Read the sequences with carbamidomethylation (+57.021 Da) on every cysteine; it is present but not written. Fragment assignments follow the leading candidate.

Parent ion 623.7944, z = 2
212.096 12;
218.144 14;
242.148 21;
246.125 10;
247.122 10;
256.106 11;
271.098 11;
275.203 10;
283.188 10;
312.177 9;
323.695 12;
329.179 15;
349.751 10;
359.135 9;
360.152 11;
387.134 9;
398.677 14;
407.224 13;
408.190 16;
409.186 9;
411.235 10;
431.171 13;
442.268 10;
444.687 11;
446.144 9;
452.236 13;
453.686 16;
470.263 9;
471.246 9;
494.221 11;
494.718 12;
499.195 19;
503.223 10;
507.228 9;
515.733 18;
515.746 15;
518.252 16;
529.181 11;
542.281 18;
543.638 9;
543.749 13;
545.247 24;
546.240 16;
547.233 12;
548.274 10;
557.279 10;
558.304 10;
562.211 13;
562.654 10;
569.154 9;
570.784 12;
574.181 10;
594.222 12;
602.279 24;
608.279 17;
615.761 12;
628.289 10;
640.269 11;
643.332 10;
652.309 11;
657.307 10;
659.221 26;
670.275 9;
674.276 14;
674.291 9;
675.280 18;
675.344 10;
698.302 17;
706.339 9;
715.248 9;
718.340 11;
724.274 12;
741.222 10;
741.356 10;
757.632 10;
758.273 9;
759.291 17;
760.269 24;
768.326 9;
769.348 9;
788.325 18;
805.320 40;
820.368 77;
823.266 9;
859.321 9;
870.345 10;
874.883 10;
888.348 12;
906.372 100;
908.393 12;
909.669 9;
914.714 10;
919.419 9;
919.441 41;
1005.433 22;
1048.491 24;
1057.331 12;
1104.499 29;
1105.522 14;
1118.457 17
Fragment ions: 408.190 (y3 +CTK); 545.247 (y4 +H); 674.291 (y5 +E); 805.320 (y6 +M); 906.372 (y7 +T); 453.686 (y7²⁺); 1005.433 (y8 +V); 503.223 (y8²⁺); 1104.499 (y9 +V); 242.148 (b2 +[+43.0058]-VV); 442.268 (b4 +VT); 888.348 (y7-H2O); 444.687 (y7-H2O²⁺); 494.221 (y8-H2O²⁺); 494.718 (y8-NH3²⁺); 543.749 (y9-H2O²⁺); 499.195 (internal TMEH)
Sequence: [+43.0058]-VVVTMEHCTK
Match confidence: 85%
Other candidates: another sequence or form (prob. 15%)
Modified residues: carbamylation on the N-terminus; Elemental formula: C51H87N15O17S2; Theoretical neutral mass: 1245.5846 Da; Matched intensity: 25%; Stretches of unproven order: C8-K10

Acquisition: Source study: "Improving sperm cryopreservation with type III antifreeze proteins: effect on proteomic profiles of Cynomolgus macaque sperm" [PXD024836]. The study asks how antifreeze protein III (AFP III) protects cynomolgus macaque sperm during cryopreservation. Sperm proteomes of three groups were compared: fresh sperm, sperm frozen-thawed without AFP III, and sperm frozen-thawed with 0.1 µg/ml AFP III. Sample conditions: organism: Macaca fascicularis; material: sperm. The proteins were cleaved with trypsin. Measurements were performed with timsTOF Pro as the instrument.